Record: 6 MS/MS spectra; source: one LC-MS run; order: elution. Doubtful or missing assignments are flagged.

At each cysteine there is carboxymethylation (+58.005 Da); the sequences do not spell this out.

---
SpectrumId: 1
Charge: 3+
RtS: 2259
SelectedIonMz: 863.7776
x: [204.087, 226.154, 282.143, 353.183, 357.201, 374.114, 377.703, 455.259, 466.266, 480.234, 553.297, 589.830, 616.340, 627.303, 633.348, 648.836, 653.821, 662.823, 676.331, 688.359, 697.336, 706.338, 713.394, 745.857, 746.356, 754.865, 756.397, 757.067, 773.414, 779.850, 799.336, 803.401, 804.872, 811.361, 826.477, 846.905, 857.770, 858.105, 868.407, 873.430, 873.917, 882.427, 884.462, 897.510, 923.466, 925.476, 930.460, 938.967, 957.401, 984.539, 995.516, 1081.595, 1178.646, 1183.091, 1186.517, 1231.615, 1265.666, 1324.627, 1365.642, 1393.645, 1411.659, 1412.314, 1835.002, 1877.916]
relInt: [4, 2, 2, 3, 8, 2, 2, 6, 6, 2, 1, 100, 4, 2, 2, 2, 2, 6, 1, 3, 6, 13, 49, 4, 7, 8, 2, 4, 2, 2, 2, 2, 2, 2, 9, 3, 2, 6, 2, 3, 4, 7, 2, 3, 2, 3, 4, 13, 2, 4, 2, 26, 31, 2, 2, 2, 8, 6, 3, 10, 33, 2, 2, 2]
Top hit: KPGTAPAKDEEEASPPSALPPGLSSR
Posterior probability: 90%
Share of listed intensity explained: 87%
Matched peaks: 589.83 y12^2, 713.39 y7, 1411.66 b14, 1178.65 y12, 1081.60 y11, 706.34 b14^2, 938.97 b19^2, 1393.65 b14-18, 826.48 y8, 754.87 b15^2, 357.20 y7^2, 1265.67 y13, 882.43 b18^2, 746.36 b15-17^2, 466.27 int. PPSAL, 1324.63 b13, 455.26 b5, 662.82 b13^2, 858.11 prec-17^3, 697.34 b14-18^2, 745.86 b15-18^2, 930.46 b19-17^2, 873.92 b18-17^2, 616.34 y6, 984.54 y10, 897.51 y9, 846.91 b17^2, 873.43 b18-18^2, 353.18 int. ASPP, 633.35 y13^2, 653.82 b13-18^2, 627.30 b12^2, 803.40 b16^2, 995.52 b10, 857.77 prec-18^3, 282.14 int. SPP, 226.15 b2

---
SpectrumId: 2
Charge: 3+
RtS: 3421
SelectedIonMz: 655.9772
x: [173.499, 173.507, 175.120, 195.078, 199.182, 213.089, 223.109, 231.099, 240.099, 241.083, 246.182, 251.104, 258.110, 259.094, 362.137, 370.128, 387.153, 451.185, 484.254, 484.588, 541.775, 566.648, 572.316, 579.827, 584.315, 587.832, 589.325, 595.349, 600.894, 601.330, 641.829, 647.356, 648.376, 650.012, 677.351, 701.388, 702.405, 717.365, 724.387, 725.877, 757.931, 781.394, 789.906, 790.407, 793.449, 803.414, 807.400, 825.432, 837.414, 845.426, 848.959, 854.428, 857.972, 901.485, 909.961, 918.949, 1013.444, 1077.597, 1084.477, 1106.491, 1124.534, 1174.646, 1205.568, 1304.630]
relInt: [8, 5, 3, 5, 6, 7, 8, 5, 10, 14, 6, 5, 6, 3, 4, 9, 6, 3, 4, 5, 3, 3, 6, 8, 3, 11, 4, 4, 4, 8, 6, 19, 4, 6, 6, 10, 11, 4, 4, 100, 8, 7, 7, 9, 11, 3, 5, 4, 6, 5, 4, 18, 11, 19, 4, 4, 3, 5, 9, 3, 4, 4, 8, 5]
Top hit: EEEQPADRWTEYSVVK
Posterior probability: 99%
Share of listed intensity explained: 49%
Matched peaks: 725.88 y12^2, 854.43 y14^2, 241.08 b2-18, 240.10 int. EQ-18, 790.41 y13^2 M+1, 370.13 b3-18, 223.11 int. YS-28, 781.39 y13-17^2, 789.91 y13^2, 677.35 y11^2, 258.11 int. EQ, 387.15 int. EEQ, 246.18 y2, 641.83 y10^2, 845.43 y14-18^2, 231.10 a2, 251.10 int. YS, 918.95 y15^2, 595.35 y5, 825.43 y7, 724.39 y6, 717.37 y12-17^2, 259.09 b2, 584.32 y9^2

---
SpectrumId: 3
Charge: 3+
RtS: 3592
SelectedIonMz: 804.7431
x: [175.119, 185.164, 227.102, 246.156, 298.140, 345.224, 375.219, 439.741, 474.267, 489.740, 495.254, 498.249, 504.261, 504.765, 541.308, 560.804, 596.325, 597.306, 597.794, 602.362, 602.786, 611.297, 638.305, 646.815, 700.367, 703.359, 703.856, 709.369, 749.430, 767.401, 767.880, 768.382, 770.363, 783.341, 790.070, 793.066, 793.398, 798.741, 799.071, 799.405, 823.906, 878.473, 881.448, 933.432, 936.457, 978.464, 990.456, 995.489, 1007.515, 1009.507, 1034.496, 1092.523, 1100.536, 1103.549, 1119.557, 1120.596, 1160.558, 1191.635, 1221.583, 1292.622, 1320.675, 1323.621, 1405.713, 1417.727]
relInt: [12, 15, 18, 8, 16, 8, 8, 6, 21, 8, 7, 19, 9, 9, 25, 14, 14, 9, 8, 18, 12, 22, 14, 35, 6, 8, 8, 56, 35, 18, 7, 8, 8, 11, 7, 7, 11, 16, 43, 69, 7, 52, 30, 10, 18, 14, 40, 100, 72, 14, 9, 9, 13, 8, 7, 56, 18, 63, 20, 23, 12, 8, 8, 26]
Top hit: LVGRDPENNPEALEEFKEVAR
Posterior probability: 99%
Share of listed intensity explained: 86%
Matched peaks: 995.49 b9, 1007.52 y8, 799.41 prec-17^3 M+1, 1191.64 y10, 1120.60 y9, 709.37 y12^2, 878.47 y7, 799.07 prec-17^3, 646.82 b12^2, 749.43 y6, 881.45 b8, 1417.73 y12, 541.31 b5, 1292.62 b12, 611.30 b11^2, 474.27 y4, 1221.58 b11, 498.25 b9^2, 602.36 y5, 936.46 y16^2, 767.40 b7, 227.10 int. PE, 298.14 int. PEA, 798.74 prec-18^3, 185.16 a2, 560.80 y9^2, 596.33 y10^2, 978.46 b9-17, 638.31 b12-17^2, 1100.54 y19^2, 602.79 b11-17^2, 1320.68 y11, 175.12 y1, 504.77 y8^2 M+1, 504.26 y8^2, 1034.50 b18^2, 489.74 b9-17^2, 703.86 b13^2 M+1, 768.38 b14^2 M+1, 345.22 y3, 375.22 y6^2, 246.16 y2, 1405.71 b13, 703.36 b13^2, 495.25 y8-18^2, 767.88 b14^2, 1119.56 b20^2, 700.37 y12-18^2, 439.74 y7^2

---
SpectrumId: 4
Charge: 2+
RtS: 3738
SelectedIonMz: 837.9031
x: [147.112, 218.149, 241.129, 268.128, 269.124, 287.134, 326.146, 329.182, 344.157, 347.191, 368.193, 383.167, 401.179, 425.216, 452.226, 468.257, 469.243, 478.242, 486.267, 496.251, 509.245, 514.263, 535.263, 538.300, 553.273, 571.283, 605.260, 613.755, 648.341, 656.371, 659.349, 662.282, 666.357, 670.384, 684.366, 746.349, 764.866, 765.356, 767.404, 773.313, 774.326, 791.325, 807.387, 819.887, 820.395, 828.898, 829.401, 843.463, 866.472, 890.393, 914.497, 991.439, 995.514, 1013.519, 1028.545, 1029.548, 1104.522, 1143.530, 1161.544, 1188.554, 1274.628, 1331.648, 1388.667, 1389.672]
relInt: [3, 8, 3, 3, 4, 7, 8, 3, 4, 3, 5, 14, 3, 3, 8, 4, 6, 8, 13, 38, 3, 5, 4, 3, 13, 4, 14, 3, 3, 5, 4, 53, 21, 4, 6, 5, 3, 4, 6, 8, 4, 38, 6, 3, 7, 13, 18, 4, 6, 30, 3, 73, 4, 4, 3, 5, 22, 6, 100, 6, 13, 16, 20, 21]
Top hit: GAGTGGLGLTVEGPCEAK
Posterior probability: 99%
Share of listed intensity explained: 85%
Matched peaks: 1161.54 y11, 991.44 y9, 662.28 y6, 496.25 b7-18, 791.33 y7, 890.39 y8, 1104.52 y10, 1389.67 y14 M+1, 666.36 b9-18, 1388.67 y14, 829.40 prec-18^2 M+1, 1331.65 y13, 383.17 b6-18, 605.26 y5, 553.27 b8-18, 1274.63 y12, 828.90 prec-18^2, 486.27 a7, 218.15 y2, 773.31 y7-18, 326.15 b5-18, 287.13 b4, 866.47 b11-18, 767.40 b10-18, 1143.53 y11-18, 684.37 b9, 514.26 b7, 656.37 a9, 269.12 b4-18, 765.36 y16-17^2, 995.51 b12-18, 1013.52 b12, 344.16 b5, 571.28 b8, 764.87 y16-18^2, 147.11 y1, 329.18 y3-18, 401.18 b6, 347.19 y3

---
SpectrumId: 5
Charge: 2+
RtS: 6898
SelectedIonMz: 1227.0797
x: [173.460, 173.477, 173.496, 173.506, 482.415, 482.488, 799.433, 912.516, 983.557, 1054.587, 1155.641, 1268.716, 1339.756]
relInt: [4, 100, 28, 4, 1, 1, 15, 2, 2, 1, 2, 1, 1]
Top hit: ASCSDSEFTQALTAALPPESLTR
Posterior probability: 90%
Share of listed intensity explained: 15%
Matched peaks: 799.43 y7, 983.56 y9, 912.52 y8, 1155.64 y11, 1268.72 y12, 1339.76 y13, 1054.59 y10

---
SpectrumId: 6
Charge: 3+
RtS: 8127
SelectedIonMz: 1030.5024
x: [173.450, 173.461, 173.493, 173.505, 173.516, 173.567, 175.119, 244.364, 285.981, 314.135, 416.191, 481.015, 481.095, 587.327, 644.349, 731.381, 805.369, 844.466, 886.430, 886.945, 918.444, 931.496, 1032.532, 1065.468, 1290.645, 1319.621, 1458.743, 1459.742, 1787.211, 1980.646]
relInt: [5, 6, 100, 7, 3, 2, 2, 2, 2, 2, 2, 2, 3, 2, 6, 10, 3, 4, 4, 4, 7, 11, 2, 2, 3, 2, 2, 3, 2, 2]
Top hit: M[Oxidation]GVEAVMALLEGTPDTPACVVSLSGNQAVR
Posterior probability: 45%
Alternatives: MGVEAVM[Oxidation]ALLEGTPDTPACVVSLSGNQAVR, 45%
Positional isomers that this scan does not fully resolve.
Matched peaks (first sequence): 931.50 y9, 731.38 y7, 918.44 b9, 644.35 y6, 844.47 y8, 886.43 y17^2, 1459.74 y14 M+1, 1290.65 y12, 314.14 int. TPD, 1458.74 y14, 587.33 y5, 175.12 y1

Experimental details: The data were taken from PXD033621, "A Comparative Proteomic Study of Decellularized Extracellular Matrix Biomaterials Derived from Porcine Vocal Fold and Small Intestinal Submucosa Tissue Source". The sample is from Sus scrofa. Vocal fold dECM made by NaCl lysis, nuclease and isopropanol washes, then cryomilling. Lysates run as a single stacking gel band, reduced with DTT, alkylated with iodoacetic acid, trypsin digested. Nano-LC C18 3 h gradient, Orbitrap Fusion, HCD top speed. Conditions of this sample: material: vocal fold; treatment: native (not decellularized). Enzyme used for proteolysis: trypsin. Measured on Orbitrap Fusion.